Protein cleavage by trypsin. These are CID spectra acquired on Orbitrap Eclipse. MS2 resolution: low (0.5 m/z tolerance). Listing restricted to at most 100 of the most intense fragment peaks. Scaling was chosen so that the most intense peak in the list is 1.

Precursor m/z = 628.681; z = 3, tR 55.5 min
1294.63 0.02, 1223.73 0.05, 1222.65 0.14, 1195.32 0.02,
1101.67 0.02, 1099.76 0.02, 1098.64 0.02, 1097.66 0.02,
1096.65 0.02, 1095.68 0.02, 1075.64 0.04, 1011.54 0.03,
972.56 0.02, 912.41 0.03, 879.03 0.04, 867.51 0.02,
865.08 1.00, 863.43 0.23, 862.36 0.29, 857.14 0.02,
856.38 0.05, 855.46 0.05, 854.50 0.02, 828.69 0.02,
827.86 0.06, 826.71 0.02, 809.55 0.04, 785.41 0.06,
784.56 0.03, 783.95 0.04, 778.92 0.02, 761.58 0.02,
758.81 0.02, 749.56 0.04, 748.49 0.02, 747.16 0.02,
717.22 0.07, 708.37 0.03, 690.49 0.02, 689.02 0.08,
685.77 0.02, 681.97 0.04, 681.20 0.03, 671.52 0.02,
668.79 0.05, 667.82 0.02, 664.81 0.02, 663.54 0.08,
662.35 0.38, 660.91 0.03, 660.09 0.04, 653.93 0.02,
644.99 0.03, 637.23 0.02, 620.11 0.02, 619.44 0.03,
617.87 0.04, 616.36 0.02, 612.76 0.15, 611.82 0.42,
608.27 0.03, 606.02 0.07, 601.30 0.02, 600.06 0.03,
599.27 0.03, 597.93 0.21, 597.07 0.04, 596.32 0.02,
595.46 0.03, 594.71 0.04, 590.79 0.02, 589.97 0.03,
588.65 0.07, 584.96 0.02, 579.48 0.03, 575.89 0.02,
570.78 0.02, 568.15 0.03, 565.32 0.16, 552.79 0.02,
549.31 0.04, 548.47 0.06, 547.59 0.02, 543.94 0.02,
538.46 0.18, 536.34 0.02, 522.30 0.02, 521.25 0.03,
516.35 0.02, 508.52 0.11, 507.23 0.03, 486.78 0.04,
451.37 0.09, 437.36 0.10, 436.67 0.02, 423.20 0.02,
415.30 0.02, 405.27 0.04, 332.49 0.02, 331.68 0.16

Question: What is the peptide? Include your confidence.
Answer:
#1 (tmtpro)-REPGEVCFPGGK(tmtpro), 0.99

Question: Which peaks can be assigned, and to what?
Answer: 611.82: b(8)++; 662.35: y(4); 538.46: b(7)++; 565.32: y(3); 331.68: y(4)++; 1222.65: b(8); 508.52: y(2); 437.36: b(5)++; 451.37: y(1); 689.02: b(10)++; 663.54: y(4) iso1; 1223.73: b(8) iso1; 855.46: b(5)-H2O; 809.55: y(5); 486.78: b(6)++; 1075.64: b(7); 1011.54: y(7); 912.41: y(6)

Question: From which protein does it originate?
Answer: Peroxisomal coenzyme A diphosphatase NUDT7 (Nudt7, Q99P30), residues 66 to 77.

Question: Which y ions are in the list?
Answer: y1, y2, y3, y4, y5, y6 and y7.